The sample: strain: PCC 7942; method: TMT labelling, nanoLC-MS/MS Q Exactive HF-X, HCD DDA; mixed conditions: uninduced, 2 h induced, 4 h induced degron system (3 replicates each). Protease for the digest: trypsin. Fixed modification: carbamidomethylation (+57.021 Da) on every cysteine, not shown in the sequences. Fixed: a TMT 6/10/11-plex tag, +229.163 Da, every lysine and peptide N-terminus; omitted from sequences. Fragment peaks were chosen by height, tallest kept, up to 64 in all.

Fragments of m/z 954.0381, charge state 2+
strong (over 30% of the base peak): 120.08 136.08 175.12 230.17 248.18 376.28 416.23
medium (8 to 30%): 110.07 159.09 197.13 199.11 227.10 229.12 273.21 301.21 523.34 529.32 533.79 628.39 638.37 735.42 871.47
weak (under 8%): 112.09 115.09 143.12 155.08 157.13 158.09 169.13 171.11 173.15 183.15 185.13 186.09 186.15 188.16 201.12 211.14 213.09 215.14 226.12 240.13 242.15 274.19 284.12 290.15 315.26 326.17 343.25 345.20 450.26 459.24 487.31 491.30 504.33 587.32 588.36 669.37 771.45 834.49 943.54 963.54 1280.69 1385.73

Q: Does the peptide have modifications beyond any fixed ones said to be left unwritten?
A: No.

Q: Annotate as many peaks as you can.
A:
376.28  y1 +K
523.34  y2 +F
638.37  y3 +D
301.21  b1 +A
416.23  b2 +D
529.32  b3 +L
628.39  b4 +V
871.47  b7 +GAD
273.21  a1
120.08  Imm-F
159.09  Imm-W
230.17  tag ion

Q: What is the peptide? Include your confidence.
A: ADLVGADWVLDFK - very strong

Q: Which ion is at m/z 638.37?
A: m/z 638.37 is y3: the last 3 residues (DFK), charge 1+.

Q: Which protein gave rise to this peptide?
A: DNA 3'-5' helicase (Synpcc7942_1157, Q31P32), residues 966 to 978; it is shared, with other genes numbering 1.